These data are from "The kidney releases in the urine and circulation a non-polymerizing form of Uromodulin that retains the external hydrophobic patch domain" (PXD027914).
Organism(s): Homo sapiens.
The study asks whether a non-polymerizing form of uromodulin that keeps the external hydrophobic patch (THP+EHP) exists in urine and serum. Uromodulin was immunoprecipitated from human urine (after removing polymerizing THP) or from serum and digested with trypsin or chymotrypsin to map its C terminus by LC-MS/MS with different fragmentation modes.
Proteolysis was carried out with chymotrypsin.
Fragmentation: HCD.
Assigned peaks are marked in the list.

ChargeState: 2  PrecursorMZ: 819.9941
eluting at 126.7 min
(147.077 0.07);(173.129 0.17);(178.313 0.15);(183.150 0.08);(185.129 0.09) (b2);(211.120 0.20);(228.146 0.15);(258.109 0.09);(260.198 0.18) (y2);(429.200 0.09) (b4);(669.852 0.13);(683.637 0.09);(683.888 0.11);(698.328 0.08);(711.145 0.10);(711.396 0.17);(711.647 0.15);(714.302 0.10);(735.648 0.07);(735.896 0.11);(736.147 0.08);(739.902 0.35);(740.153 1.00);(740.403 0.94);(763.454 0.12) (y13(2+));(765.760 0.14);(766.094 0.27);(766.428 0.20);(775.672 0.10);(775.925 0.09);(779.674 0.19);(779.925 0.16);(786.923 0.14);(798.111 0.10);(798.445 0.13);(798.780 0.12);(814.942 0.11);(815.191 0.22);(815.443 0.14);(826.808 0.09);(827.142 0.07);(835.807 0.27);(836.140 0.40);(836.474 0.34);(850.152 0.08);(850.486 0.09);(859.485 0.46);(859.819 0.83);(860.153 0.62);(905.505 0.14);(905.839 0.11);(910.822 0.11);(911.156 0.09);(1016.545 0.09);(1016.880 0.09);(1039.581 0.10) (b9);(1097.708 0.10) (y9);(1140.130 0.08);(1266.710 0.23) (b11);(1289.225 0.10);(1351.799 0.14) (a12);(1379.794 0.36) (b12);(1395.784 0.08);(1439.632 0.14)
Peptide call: LADEIIIRDLNIKI - good
Modified residues: none | Formula: C74H131N19O22 | Mass error: +1.2 ppm | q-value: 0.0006 | Protein's organism: Homo sapiens | Precursor neutral mass: 1637.974 Da | Termini: one end was not made by the enzyme